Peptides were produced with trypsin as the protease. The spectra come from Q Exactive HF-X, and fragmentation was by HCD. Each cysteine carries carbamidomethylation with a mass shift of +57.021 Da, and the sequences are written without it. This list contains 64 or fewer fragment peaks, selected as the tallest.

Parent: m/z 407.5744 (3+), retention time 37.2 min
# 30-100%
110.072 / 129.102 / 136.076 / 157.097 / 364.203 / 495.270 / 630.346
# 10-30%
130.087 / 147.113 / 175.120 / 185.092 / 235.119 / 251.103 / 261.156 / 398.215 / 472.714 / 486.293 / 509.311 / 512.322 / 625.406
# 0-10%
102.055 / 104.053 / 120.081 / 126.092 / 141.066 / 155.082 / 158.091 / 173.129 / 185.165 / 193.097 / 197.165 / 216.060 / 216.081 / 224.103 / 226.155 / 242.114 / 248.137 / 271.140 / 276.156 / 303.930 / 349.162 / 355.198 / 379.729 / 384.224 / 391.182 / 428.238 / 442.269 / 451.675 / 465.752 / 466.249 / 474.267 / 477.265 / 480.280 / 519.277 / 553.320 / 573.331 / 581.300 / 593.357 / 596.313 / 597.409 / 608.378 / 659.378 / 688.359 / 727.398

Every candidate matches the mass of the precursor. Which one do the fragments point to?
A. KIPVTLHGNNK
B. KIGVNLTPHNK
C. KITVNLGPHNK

B, sequence KIGVNLTPHNK. Per candidate, the matched b and y ions number 2 for A, 9 for B and 5 for C.

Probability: 0.99
Fragment assignments: 110.072 = imm. H, 129.102 = y1-H2O, 130.087 = y1-NH3, 147.113 = y1, 248.137 = y4++, 261.156 = y2, 271.140 = int(GVN), 349.162 = int(PHN), 355.198 = y6++, 384.224 = int(IGVN), 398.215 = y3, 495.270 = y4, 512.322 = b5, 596.313 = y5, 597.409 = a6, 608.378 = b6-NH3, 625.406 = b6